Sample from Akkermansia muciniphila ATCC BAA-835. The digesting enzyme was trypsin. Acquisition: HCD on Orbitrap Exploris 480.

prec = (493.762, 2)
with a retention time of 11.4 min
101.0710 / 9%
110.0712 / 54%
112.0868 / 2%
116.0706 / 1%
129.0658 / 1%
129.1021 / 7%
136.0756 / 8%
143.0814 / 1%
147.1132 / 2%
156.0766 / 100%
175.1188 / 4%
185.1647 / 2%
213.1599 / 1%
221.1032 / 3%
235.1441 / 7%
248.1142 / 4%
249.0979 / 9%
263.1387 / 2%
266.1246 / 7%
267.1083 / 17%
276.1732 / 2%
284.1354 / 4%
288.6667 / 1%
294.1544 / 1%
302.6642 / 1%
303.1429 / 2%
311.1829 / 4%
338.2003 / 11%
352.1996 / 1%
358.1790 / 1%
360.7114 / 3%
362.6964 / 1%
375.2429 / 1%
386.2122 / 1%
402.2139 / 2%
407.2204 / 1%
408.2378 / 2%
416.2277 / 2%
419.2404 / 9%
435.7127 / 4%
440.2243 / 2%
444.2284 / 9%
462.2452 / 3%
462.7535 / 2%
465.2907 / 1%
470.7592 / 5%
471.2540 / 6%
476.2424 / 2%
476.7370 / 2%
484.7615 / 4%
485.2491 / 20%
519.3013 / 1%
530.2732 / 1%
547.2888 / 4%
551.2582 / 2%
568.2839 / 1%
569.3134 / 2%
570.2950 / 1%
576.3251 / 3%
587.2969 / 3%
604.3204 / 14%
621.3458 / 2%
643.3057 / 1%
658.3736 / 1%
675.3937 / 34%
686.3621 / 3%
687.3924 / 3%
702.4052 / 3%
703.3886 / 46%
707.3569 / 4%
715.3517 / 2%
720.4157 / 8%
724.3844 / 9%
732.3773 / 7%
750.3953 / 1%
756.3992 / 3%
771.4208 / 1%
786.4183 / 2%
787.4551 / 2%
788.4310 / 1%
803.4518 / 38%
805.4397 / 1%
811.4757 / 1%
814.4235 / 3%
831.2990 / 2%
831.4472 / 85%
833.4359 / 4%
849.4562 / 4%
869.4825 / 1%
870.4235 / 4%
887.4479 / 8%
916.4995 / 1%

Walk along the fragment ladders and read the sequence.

The precursor appears at m/z 493.762 with charge 2+; its neutral mass is 985.509 Da.

y ladder, starting at 19.018 for water plus a proton, read from the C-terminus:
y1 156.0766: +137.0588 = H
y2 284.1354: +128.0588 = Q
y 440.2243: +156.0889 = a mass that would fit R, or G + V
y 568.2839: +128.0596 = Q
y 724.3844: +156.1005 = R
y 887.4479: +163.0635 = Y
Last y ion to whole peptide (MH+): 99.07 = V

b ions read from the N-terminal end; the starting point is a proton (1.007):
b2 263.1387: +262.1314 = a mass that would fit V + Y
b3 419.2404: +156.1017 = R
b5 604.3204: +185.0800 = a mass that would fit A + N, or G + Q
b6 703.3886: +99.0682 = V
b7 831.4472: +128.0586 = Q
Final b -> MH+ less water: 137.06 = H

Between the cleavages of b 604.3204 and y 440.2243, by the precursor mass: 57.02 = G

Peptide match VYRQGVQH; calc. mass 985.509 Da.

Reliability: almost certain, 99%
Peak identities: 156.0766: y1, 831.4472: b7, 110.0712: Imm-H, 703.3886: b6, 803.4518: a7, 675.3937: a6, 485.2491: precursor-NH3 2+, 267.1083: y2-NH3, 604.3204: b5, 101.0710: Imm-Q, 444.2284: y7 2+, 724.3844: y6, 419.2404: b3, 136.0756: Imm-Y, 887.4479: y7, 235.1441: a2, 266.1246: y2-H2O, 707.3569: y6-NH3, 484.7615: precursor-H2O 2+, 870.4235: y7-NH3, 284.1354: y2, 435.7127: y7-NH3 2+, 814.4235: b7-NH3, 587.2969: b5-NH3, 576.3251: a5, 686.3621: b6-NH3, 551.2582: y5-NH3, 402.2139: b3-NH3, 440.2243: y4, 263.1387: b2, 112.0868: Imm-R-NH3, 416.2277: b7 2+, 568.2839: y5, 407.2204: b7-H2O 2+, 362.6964: y6 2+, 352.1996: b6 2+, 302.6642: b5 2+, 530.2732: b4-NH3